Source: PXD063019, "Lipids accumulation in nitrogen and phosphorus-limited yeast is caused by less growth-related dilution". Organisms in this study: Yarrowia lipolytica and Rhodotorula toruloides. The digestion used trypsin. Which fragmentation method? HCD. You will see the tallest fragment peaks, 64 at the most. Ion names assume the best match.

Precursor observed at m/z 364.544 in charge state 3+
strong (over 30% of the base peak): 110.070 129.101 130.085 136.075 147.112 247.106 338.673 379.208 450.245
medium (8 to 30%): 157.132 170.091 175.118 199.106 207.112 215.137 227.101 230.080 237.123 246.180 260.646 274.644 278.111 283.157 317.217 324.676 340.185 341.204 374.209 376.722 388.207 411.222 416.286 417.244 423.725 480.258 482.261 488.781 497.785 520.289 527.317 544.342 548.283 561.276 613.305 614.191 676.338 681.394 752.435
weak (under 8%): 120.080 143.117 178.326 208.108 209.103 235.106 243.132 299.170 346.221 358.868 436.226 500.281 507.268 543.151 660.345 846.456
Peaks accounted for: int. LAHQ at 450.245, b6++ at 338.673, immonium H at 110.070, y1 at 147.112, y1-NH3 at 130.085, y1-H2O at 129.101, a2 at 199.106, b7++ at 388.207, b2 at 227.101, b3 at 340.185, y6++ at 341.204, b5 at 548.283, int. EL-CO at 215.137, y2 at 246.180, y3 at 317.217, y7++ at 376.722, y4 at 416.286, y9-H2O++ at 488.781, b4 at 411.222, y5 at 544.342, b5++ at 274.644, y9++ at 497.785, a5 at 520.289, b6 at 676.338, b8++ at 423.725, y5-NH3 at 527.317, y7 at 752.435, int. QVA at 299.170, int. AHQV at 436.226, p-NH3+++ at 358.868, int. AH at 209.103, int. EL at 243.132
Hits:
#1 PELAHQVAVK (firm)
PTMs: none
Elemental formula: C49H82N14O14
Calculated monoisotopic mass: 1090.6135 Da
Bond coverage: 9 of 9
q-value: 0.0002
Observed mass: 1090.610 Da
Specificity: one end was not made by the enzyme
Order not shown by the fragments: none